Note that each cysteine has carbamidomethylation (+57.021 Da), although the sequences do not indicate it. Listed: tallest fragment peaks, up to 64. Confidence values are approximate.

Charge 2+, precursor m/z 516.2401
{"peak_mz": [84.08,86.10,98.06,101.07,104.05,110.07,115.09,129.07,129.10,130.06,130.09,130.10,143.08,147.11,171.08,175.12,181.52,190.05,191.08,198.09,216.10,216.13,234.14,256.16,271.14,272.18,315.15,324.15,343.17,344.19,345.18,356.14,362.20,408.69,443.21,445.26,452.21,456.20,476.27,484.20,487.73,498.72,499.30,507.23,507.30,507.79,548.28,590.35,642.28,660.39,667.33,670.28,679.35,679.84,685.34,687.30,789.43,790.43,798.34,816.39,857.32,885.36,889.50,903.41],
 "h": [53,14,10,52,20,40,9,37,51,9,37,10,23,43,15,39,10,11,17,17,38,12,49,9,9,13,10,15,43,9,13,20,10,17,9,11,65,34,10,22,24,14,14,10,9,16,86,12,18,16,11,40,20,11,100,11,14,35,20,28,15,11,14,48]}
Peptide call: GASMHWQSK
Assignment confidence: very high
Other contenders: none
PTMs: none
Matched intensity: 73%
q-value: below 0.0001
Residues whose order the peaks leave open: none
Ions assigned: 84.08: Imm-K-17 | 101.07: a2 | 104.05: Imm-M | 110.07: Imm-H | 129.07: b2 | 129.10: y1-18 | 130.09: y1-17 | 147.11: y1 | 198.09: b3-18 | 216.10: b3 | 216.13: y2-18 | 234.14: y2 | 315.15: int(WQ) | 324.15: int(HW) | 343.17: y5^2 | 344.19: y3-18 | 345.18: y3-17 | 356.14: int(SMH) | 362.20: y3 | 408.69: y6^2 | 443.21: y7-18^2 | 452.21: y7^2 | 456.20: a5 | 484.20: b5 | 487.73: y8^2 | 507.23: prec-18^2 | 548.28: y4 | 642.28: a6 | 667.33: y5-18 | 670.28: b6 | 685.34: y5 | 798.34: b7 | 816.39: y6 | 885.36: b8 | 903.41: y7

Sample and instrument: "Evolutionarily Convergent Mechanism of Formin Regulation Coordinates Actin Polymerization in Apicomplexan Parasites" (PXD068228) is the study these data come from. Taxonomy: Toxoplasma gondii ME49. Sample details: strain: ME49; extract: in-gel tryptic digest. Proteolysis: trypsin. Spectra from Orbitrap Eclipse.